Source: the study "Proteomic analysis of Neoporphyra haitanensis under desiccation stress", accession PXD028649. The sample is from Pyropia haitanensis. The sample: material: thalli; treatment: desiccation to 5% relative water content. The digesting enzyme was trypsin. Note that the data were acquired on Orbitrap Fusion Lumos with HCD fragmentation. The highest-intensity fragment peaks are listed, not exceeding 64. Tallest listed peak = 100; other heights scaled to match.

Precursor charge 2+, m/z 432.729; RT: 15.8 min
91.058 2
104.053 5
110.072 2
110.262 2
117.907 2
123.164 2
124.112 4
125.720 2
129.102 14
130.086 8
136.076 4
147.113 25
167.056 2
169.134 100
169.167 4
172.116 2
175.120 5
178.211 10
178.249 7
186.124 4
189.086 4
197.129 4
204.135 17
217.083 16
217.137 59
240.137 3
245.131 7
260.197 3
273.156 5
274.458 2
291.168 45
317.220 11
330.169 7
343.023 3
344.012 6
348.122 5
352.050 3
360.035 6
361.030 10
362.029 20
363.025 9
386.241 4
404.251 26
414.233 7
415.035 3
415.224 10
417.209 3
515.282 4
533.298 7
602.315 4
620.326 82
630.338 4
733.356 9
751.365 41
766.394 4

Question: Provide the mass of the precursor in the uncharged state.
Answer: The m/z less the proton mass (1.00728), all multiplied by 2, is 863.443 Da.

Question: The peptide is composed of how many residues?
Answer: Number of residues: 8.

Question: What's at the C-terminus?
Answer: Residue: lysine (K).

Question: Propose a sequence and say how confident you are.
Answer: LMSELSGK
Conf.: confident, 99%

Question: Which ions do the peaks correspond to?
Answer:
620.33 → y6
217.14 → a2
291.17 → y3
751.37 → y7
404.25 → y4
147.11 → y1
204.14 → y2
217.08 → SE internal
129.10 → y1-18
733.36 → y7-18
130.09 → y1-17
533.30 → y5
330.17 → SEL internal
245.13 → b2
104.05 → immonium M
348.12 → MSE internal
273.16 → y3-18
602.32 → y6-18
186.12 → y2-18
386.24 → y4-18
515.28 → y5-18
189.09 → SE-28 internal

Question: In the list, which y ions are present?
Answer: y1, y2, y3, y4, y5, y6 and y7.

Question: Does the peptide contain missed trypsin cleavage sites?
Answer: It has none.

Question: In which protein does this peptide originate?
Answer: Uncharacterized protein (I4F81_007920, A0ACC3C5N4, Pyropia yezoensis), residues 42 to 49.